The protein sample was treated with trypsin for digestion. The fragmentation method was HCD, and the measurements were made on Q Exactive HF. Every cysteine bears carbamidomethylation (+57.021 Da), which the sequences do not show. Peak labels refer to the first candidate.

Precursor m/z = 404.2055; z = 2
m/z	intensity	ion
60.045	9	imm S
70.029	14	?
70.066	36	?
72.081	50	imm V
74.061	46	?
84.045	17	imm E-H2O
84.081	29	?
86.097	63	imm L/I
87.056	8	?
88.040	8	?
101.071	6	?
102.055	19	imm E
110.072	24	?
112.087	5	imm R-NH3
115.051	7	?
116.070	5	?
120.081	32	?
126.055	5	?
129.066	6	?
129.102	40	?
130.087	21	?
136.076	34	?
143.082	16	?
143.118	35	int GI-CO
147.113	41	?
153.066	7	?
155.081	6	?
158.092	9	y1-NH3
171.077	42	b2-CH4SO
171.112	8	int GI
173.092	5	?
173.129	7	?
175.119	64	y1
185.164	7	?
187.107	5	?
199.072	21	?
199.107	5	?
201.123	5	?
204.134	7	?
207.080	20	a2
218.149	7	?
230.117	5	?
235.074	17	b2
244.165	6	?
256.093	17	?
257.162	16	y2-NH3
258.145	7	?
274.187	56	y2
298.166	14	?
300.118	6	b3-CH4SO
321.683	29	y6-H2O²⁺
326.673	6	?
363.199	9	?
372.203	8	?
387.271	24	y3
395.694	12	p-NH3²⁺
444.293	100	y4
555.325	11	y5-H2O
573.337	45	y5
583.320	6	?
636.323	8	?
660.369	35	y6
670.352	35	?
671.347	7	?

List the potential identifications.
M[Oxidation]SEGIVR, 0.99

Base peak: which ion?
It is y4 at m/z 444.293: the last 4 residues (GIVR), charge 1+.